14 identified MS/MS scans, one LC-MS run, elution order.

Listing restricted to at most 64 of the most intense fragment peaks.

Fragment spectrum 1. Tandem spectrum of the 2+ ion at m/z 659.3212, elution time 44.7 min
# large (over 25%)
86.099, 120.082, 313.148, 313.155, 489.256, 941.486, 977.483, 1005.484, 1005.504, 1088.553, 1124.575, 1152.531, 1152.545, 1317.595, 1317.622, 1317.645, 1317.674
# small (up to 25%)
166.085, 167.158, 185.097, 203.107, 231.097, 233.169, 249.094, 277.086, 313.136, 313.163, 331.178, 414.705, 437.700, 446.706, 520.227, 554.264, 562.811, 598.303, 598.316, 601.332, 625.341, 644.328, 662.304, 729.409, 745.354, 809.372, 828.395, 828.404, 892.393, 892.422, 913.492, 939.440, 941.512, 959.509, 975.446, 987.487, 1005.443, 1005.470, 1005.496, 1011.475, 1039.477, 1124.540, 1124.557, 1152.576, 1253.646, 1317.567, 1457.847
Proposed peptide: M[Oxidation]EKKETEIFF
Reliability: 0.99
Modified residues: oxidation on M1 | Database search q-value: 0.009 | Protein: DmX-like protein 2 (DMXL2, Q8TDJ6) | Protein positions: 868-877
Fragment ions: 86.099 -> imm(L/I) | 120.082 -> imm(F) | 166.085 -> y1 | 249.094 -> a2 | 277.086 -> b2 | 313.155 -> y2 | 437.700 -> b7-H2O^2+ | 446.706 -> b7^2+ | 598.316 -> b5-CH4SO | 644.328 -> b5-H2O | 662.304 -> b5 | 745.354 -> b6-H2O | 828.404 -> b7-CH4SO | 892.422 -> b7 | 913.492 -> y7 | 941.486 -> b8-CH4SO | 987.487 -> b8-H2O | 1005.496 -> b8 | 1088.553 -> b9-CH4SO | 1124.575 -> a9 | 1152.545 -> b9 | 1152.576 -> y9-H2O | 1317.645 -> p

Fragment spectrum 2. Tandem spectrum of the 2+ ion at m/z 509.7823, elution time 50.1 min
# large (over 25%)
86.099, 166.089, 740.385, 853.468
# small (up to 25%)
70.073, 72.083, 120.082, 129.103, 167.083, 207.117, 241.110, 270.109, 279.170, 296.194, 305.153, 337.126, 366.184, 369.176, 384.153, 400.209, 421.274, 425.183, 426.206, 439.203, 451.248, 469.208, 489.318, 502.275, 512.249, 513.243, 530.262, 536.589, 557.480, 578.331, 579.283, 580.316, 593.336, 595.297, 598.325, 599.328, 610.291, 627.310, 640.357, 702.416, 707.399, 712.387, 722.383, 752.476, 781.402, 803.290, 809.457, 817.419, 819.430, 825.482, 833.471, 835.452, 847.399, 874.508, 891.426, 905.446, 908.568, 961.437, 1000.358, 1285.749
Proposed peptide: KEGNTPLLF
Reliability: 0.90
Next best: PATPYPLLF (confidence 0.05)
The evidence is split between these peptides.
Modified residues: none | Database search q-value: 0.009
Fragment ions (top candidate): 86.099 -> imm(L/I) | 120.082 -> imm(F) | 166.089 -> y1 | 241.110 -> b2-NH3 | 279.170 -> y2 | 305.153 -> b6-H2O^2+ | 489.318 -> y4 | 512.249 -> b5-H2O | 513.243 -> b5-NH3 | 530.262 -> b5 | 610.291 -> b6-NH3 | 627.310 -> b6 | 722.383 -> b7-H2O | 740.385 -> b7 | 825.482 -> a8 | 835.452 -> b8-H2O | 853.468 -> b8

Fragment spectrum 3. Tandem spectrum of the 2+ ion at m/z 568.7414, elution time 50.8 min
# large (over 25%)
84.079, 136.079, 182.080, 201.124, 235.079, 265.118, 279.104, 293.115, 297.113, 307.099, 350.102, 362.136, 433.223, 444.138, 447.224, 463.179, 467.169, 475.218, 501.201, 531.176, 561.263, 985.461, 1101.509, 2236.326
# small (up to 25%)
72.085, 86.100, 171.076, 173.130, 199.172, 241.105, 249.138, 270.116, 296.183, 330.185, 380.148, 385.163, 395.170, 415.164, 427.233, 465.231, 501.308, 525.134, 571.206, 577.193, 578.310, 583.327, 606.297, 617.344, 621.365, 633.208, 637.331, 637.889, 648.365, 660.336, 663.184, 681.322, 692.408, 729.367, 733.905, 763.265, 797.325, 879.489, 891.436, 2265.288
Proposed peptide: YESLISM[Oxidation]DY
Reliability: 0.99
Modified residues: oxidation on M7 | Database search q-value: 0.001 | Protein: Zinc finger protein 398 (ZNF398, Q8TD17) | Protein positions: 176-184
Fragment ions: 136.079 -> a1 | 182.080 -> y1 | 265.118 -> a2 | 279.104 -> y2-H2O | 293.115 -> b2 | 297.113 -> y2 | 350.102 -> int(SM[Oxidation]D) | 362.136 -> b3-H2O | 380.148 -> b3 | 444.138 -> y3 | 463.179 -> int(ISM[Oxidation]D) | 475.218 -> b4-H2O | 531.176 -> y4 | 606.297 -> b5

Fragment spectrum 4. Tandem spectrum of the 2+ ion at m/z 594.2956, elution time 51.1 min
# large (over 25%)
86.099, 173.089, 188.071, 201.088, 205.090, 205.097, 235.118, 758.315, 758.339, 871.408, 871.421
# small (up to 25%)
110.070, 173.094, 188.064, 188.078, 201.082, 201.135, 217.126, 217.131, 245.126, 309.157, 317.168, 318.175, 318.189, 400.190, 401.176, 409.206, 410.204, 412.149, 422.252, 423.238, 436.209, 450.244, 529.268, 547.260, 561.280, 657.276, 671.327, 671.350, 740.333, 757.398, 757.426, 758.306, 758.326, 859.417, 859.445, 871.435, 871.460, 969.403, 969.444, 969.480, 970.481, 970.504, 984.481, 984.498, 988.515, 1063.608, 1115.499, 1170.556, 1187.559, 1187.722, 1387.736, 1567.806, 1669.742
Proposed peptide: AEQALQHPFF
Reliability: 0.99
Modified residues: none | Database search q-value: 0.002 | Protein: Phosphorylase b kinase gamma catalytic chain, liver/testis isoform (PHKG2, P15735) | Protein positions: 282-291
Fragment ions: 86.099 -> imm(L/I) | 110.070 -> imm(H) | 173.094 -> a2 | 201.088 -> b2 | 400.190 -> b4 | 410.204 -> y3 | 547.260 -> y4 | 859.445 -> y7 | 970.481 -> y8-NH3

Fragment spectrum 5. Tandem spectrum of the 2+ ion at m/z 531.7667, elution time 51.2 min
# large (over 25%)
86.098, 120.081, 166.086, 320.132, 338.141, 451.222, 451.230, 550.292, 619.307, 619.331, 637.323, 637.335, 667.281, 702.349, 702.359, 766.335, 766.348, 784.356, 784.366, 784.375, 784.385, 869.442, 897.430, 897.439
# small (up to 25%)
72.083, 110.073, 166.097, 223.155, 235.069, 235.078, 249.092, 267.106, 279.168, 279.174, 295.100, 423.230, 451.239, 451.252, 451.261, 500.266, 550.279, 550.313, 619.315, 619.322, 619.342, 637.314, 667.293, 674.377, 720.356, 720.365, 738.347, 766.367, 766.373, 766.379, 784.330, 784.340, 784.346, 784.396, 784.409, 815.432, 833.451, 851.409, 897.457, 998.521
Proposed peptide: AEHIVSM[Oxidation]LF
Reliability: 0.99
Modified residues: oxidation on M7 | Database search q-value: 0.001 | Protein: Ubiquitin carboxyl-terminal hydrolase 34 (USP34, Q70CQ2) | Protein positions: 2581-2589
Fragment ions: 72.083 -> imm(V) | 86.098 -> imm(L/I) | 110.073 -> imm(H) | 120.081 -> imm(F) | 166.086 -> y1 | 235.078 -> int(SM[Oxidation]) | 267.106 -> int(EH) | 279.168 -> y2 | 320.132 -> b3-H2O | 338.141 -> b3 | 423.230 -> a4 | 451.230 -> b4 | 550.292 -> b5 | 619.322 -> b6-H2O | 637.335 -> b6 | 720.365 -> b7-CH4SO | 766.348 -> b7-H2O | 784.366 -> b7 | 833.451 -> b8-CH4SO | 869.442 -> a8 | 897.457 -> b8

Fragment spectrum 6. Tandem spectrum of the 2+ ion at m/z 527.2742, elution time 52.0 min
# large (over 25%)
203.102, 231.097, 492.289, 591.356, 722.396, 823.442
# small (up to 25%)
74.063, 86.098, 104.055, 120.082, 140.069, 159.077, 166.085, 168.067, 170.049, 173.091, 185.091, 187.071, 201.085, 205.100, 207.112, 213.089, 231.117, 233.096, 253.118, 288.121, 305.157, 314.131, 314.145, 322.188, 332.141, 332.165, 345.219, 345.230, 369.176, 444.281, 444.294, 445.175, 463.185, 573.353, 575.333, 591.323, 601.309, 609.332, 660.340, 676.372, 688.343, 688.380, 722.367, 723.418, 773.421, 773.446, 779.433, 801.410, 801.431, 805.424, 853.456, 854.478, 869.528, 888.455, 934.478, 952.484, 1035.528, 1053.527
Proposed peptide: TETMVGIRF
Reliability: 0.99
Modified residues: none | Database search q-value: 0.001 | Protein: Sentrin-specific protease 2 (SENP2, Q9HC62) | Protein positions: 299-307
Fragment ions: 120.082 -> imm(F) | 166.085 -> y1 | 203.102 -> a2 | 205.100 -> int(TM-CO) | 231.097 -> b2 | 231.117 -> int(MV) | 233.096 -> int(TM) | 305.157 -> y2-NH3 | 314.131 -> b3-H2O | 322.188 -> y2 | 332.141 -> b3 | 332.165 -> int(TMV) | 445.175 -> b4-H2O | 463.185 -> b4 | 492.289 -> y4 | 591.356 -> y5 | 722.396 -> y6 | 823.442 -> y7 | 888.455 -> b8 | 934.478 -> y8-H2O | 952.484 -> y8 | 1053.527 -> p

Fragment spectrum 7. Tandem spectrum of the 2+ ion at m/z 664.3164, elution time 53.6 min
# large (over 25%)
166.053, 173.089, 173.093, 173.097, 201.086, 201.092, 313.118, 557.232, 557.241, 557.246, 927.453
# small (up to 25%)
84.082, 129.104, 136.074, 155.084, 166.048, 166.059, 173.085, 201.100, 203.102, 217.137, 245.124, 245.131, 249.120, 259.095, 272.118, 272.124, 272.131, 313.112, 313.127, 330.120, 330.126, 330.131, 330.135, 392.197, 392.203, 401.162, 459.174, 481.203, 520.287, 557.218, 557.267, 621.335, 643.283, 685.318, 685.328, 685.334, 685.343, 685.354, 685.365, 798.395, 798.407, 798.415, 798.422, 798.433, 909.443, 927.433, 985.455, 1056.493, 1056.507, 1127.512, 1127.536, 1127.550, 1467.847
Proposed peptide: AEAEELKPFFM[Oxidation]
Reliability: 0.99
Modified residues: oxidation on M11 | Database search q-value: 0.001 | Protein: Sterol O-acyltransferase 1 (SOAT1, P35610) | Protein positions: 56-66
Fragment ions: 84.082 -> imm(K-NH3) | 166.053 -> y1 | 173.093 -> a2 | 201.086 -> b2 | 249.120 -> y2-CH4SO | 272.124 -> b3 | 313.118 -> y2 | 330.126 -> int(EAE) | 392.197 -> int(PFF) | 401.162 -> b4 | 459.174 -> int(EAEE) | 520.287 -> int(KPFF) | 557.241 -> y4 | 621.335 -> y5-CH4SO | 643.283 -> b6 | 685.334 -> y5 | 798.422 -> y6 | 909.443 -> y7-H2O | 927.453 -> y7 | 1056.507 -> y8 | 1127.550 -> y9

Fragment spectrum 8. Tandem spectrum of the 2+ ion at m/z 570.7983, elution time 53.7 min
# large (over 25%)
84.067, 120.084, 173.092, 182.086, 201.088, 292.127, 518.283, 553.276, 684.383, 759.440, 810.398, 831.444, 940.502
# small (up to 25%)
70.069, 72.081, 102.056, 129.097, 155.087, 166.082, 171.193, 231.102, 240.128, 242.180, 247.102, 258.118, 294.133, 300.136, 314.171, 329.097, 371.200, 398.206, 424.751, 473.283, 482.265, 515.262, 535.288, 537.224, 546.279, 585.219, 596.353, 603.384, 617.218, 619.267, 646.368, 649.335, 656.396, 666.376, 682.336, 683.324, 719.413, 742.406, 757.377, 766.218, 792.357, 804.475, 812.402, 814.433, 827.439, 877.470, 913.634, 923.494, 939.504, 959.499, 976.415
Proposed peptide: AEIKELFQY
Reliability: 0.99
Modified residues: none | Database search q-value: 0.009 | Protein: Intraflagellar transport protein 46 homolog (IFT46, Q9NQC8) | Protein positions: 76-84
Fragment ions: 102.056 -> imm(E) | 173.092 -> a2 | 182.086 -> y1 | 201.088 -> b2 | 292.127 -> y2-H2O | 314.171 -> b3 | 535.288 -> y8^2+ | 553.276 -> b5-H2O | 656.396 -> a6 | 666.376 -> b6-H2O | 684.383 -> b6 | 810.398 -> y6-NH3 | 814.433 -> b7-NH3 | 827.439 -> y6 | 831.444 -> b7 | 923.494 -> y7-NH3 | 940.502 -> y7 | 959.499 -> b8

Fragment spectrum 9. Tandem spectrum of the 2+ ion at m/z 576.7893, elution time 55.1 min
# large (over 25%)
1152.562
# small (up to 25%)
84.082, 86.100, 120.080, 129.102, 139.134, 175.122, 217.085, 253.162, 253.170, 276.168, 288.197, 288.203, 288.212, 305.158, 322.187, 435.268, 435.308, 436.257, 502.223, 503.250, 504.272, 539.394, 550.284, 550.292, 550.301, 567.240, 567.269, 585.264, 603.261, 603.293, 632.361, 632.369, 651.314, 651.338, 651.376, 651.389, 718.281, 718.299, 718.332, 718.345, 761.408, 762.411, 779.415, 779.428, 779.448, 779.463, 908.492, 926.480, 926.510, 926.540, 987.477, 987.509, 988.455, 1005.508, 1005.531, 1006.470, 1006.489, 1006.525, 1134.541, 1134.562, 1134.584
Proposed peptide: [Gln->pyro-Glu]-QDFKTDLRF
Reliability: 0.99
Modified residues: cyclisation to pyroglutamate on the N-terminus | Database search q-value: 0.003
Fragment ions: 84.082 -> imm(K-NH3) | 120.080 -> imm(F) | 305.158 -> y2-NH3 | 322.187 -> y2 | 435.268 -> y3 | 502.223 -> b4 | 550.301 -> y4 | 585.264 -> b5-H2O | 603.293 -> b5 | 651.338 -> y5 | 718.299 -> b6 | 761.408 -> y6-H2O | 762.411 -> y6-NH3 | 779.448 -> y6 | 908.492 -> y7-H2O | 926.510 -> y7 | 987.477 -> b8 | 1152.562 -> p

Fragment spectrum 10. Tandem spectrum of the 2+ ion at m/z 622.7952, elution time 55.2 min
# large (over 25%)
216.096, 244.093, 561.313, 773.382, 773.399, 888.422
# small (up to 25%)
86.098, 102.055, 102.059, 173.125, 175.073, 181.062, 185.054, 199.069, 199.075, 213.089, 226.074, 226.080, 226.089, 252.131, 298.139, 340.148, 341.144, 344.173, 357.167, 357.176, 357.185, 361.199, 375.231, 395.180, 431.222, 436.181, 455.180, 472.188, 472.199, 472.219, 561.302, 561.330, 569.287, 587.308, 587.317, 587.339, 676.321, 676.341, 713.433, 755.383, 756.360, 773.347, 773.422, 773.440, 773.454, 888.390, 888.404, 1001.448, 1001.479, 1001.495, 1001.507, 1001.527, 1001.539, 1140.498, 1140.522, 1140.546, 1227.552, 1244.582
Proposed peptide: NELDPDSLRW
Reliability: 0.99
Modified residues: none | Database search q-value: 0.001 | Protein: Histone acetyltransferase KAT6B (KAT6B, Q8WYB5) | Protein positions: 978-987
Fragment ions: 86.098 -> imm(L/I) | 102.055 -> imm(E) | 213.089 -> int(DP) | 216.096 -> a2 | 226.080 -> b2-H2O | 244.093 -> b2 | 340.148 -> b3-NH3 | 344.173 -> y2-NH3 | 357.176 -> b3 | 361.199 -> y2 | 455.180 -> b4-NH3 | 472.199 -> b4 | 561.313 -> y4 | 676.341 -> y5 | 755.383 -> y6-H2O | 773.399 -> y6 | 888.422 -> y7 | 1001.507 -> y8 | 1244.582 -> p

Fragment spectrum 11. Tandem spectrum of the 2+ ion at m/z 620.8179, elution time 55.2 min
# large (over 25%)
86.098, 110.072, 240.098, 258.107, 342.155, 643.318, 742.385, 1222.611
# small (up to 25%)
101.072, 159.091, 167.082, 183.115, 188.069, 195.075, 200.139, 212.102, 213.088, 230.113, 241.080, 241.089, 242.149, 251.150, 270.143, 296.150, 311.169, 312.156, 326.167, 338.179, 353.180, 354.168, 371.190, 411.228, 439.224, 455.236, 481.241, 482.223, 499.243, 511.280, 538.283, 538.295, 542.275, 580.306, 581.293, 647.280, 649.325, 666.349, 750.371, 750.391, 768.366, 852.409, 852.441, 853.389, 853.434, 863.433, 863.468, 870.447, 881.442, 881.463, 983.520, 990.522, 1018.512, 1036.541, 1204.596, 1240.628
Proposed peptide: QEIQVTSIHW
Reliability: 0.99
Modified residues: none | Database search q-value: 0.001 | Protein: Rab-like protein 6 (RABL6, Q3YEC7) | Protein positions: 76-85
Fragment ions: 86.098 -> imm(L/I) | 101.072 -> a1 | 110.072 -> imm(H) | 159.091 -> imm(W) | 230.113 -> a2 | 240.098 -> b2-H2O | 241.080 -> b2-NH3 | 242.149 -> int(IQ) | 251.150 -> int(IH) | 258.107 -> b2 | 338.179 -> int(SIH) | 342.155 -> y2 | 353.180 -> b3-H2O | 354.168 -> b3-NH3 | 371.190 -> b3 | 439.224 -> int(TSIH) | 455.236 -> y3 | 481.241 -> b4-H2O | 482.223 -> b4-NH3 | 499.243 -> b4 | 542.275 -> y4 | 580.306 -> b5-H2O | 581.293 -> b5-NH3 | 643.318 -> y5 | 742.385 -> y6 | 852.441 -> y7-H2O | 853.434 -> y7-NH3 | 870.447 -> y7 | 881.463 -> b8-H2O | 983.520 -> y8 | 1018.512 -> b9-H2O | 1036.541 -> b9 | 1240.628 -> p

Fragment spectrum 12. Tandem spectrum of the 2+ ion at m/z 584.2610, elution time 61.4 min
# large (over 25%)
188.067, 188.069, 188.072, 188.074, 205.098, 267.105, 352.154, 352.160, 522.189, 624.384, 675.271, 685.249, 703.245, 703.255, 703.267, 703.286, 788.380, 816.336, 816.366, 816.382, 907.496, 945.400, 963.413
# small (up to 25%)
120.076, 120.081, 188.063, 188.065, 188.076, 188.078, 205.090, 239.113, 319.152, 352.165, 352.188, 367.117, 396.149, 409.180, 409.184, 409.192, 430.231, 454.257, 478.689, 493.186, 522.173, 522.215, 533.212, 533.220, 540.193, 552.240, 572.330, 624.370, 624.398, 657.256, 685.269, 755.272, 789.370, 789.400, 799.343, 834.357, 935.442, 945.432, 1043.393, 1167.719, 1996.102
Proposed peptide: HEEGSYLFW
Reliability: 0.99
Modified residues: none | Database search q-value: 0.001 | Protein: Golgi resident protein GCP60 (ACBD3, Q9H3P7) | Protein positions: 410-418
Fragment ions: 120.081 -> imm(F) | 205.098 -> y1 | 239.113 -> a2 | 267.105 -> b2 | 352.165 -> y2 | 396.149 -> b3 | 522.189 -> b5-H2O | 540.193 -> b5 | 675.271 -> a6 | 685.249 -> b6-H2O | 703.267 -> b6 | 816.366 -> b7 | 945.400 -> b8-H2O | 963.413 -> b8

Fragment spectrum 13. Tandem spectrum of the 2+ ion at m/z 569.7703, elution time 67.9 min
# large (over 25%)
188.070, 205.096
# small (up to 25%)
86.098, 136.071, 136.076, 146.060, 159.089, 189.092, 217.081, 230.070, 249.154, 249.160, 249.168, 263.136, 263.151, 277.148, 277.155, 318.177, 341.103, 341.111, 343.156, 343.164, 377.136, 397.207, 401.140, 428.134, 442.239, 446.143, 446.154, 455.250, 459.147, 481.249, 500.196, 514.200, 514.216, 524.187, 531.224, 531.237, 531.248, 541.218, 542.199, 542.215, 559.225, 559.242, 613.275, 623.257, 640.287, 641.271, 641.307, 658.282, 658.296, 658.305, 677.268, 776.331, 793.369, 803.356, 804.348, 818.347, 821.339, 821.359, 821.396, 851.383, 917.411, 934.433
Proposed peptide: SEDNLVYIW
Reliability: 0.99
Modified residues: none | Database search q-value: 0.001
Fragment ions: 86.098 -> imm(L/I) | 136.076 -> imm(Y) | 159.089 -> imm(W) | 189.092 -> a2 | 205.096 -> y1 | 217.081 -> b2 | 318.177 -> y2 | 343.156 -> int(DNL) | 428.134 -> b4-H2O | 446.154 -> b4 | 481.249 -> y3 | 531.237 -> a5 | 541.218 -> b5-H2O | 542.215 -> b5-NH3 | 559.242 -> b5 | 640.287 -> b6-H2O | 641.271 -> b6-NH3 | 658.305 -> b6 | 793.369 -> a7 | 803.356 -> b7-H2O | 804.348 -> b7-NH3 | 821.359 -> b7 | 917.411 -> b8-NH3 | 934.433 -> b8

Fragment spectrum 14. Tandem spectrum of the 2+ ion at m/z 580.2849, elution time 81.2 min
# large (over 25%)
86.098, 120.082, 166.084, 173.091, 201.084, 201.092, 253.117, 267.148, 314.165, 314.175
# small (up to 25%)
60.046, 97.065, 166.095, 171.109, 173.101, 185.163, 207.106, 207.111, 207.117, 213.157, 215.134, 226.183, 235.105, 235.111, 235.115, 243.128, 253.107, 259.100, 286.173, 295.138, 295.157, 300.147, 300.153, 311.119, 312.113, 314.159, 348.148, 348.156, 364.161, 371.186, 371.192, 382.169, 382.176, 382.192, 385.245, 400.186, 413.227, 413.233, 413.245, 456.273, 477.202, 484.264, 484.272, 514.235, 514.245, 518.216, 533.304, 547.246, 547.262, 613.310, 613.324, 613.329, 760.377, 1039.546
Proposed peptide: AEIVAEFFSF
Reliability: 0.99
Modified residues: none | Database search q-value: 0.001 | Protein: Mitotic spindle assembly checkpoint protein MAD2A (MAD2L1, Q13257) | Protein positions: 17-26
Fragment ions: 60.046 -> imm(S) | 86.098 -> imm(L/I) | 120.082 -> imm(F) | 166.084 -> y1 | 171.109 -> int(VA) | 173.091 -> a2 | 185.163 -> int(IV-CO) | 201.084 -> b2 | 213.157 -> int(IV) | 235.105 -> y2-H2O | 253.117 -> y2 | 267.148 -> int(FF-CO) | 286.173 -> a3 | 295.138 -> int(FF) | 300.153 -> int(VAE) | 314.175 -> b3 | 348.156 -> int(AEF) | 382.176 -> y3-H2O | 385.245 -> a4 | 400.186 -> y3 | 413.233 -> int(EIVA) | 413.245 -> b4 | 456.273 -> a5 | 484.272 -> b5 | 547.262 -> y4 | 613.324 -> b6 | 760.377 -> b7

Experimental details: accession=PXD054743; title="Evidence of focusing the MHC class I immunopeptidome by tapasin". Material from Homo sapiens was analysed. Recorded for this sample: strain: LCL 721.220; material: B-lymphoblast cell line; genotype: HLA-B*44:05 W147A mutant with tapasin; extract: MHC class I immunoaffinity purified peptides, acid eluted; fraction: 3. Protease digestion: not performed. Acquisition instrument: TripleTOF 5600.